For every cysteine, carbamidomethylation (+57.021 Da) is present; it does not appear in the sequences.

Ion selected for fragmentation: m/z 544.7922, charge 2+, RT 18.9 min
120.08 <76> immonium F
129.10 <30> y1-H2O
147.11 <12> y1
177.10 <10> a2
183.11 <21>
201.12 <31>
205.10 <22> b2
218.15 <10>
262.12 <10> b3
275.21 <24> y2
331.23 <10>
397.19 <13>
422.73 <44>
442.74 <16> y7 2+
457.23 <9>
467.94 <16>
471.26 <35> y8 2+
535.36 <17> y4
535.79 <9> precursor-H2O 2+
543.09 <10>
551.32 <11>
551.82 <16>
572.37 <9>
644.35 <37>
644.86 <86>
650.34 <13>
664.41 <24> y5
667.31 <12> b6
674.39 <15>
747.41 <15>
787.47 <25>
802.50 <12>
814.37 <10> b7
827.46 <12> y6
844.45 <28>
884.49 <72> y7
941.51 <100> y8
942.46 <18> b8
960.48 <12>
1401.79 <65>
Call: FGGYELFKK [almost certain]
Mods: none | Error: -0.4 ppm | Share of listed intensity explained: 50% | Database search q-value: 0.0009 | Neutral mass: 1087.570 Da

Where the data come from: Sample details: organism: Schwanniomyces etchellsii; strain: CECT 11406; material: yeast cells. The protease here was trypsin. Mass spectrometer: TripleTOF 6600+.